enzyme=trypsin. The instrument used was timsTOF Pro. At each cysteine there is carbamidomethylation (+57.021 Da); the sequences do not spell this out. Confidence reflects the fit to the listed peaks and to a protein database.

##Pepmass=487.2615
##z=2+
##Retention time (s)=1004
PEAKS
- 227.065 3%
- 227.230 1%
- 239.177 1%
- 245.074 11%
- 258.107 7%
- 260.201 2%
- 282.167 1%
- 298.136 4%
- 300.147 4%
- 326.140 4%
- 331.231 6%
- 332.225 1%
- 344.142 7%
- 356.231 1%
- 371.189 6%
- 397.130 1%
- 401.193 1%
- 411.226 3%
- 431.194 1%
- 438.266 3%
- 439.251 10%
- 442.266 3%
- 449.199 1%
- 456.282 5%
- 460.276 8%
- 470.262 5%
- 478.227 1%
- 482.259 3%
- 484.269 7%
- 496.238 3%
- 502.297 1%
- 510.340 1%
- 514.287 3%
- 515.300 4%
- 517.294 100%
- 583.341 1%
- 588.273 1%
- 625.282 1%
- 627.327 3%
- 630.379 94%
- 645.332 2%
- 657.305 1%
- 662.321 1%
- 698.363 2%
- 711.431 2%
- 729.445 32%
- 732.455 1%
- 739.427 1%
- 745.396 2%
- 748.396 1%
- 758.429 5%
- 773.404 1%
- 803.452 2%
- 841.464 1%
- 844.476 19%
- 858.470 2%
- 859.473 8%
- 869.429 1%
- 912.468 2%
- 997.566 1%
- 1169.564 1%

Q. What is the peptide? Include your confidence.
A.
1. EDVLGEALK: almost certain

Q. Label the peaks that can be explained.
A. {"227.065": "b(2)-H2O", "245.074": "b(2)", "258.107": "GEA internal", "331.231": "y(3)", "344.142": "b(3)", "371.189": "LGEA internal", "442.266": "y(4)-H2O", "460.276": "y(4)", "496.238": "b(5)-H2O", "517.294": "y(5)", "625.282": "b(6)-H2O", "630.379": "y(6)", "711.431": "y(7)-H2O", "729.445": "y(7)", "844.476": "y(8)"}

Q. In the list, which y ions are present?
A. y3, y4, y5, y6, y7 and y8.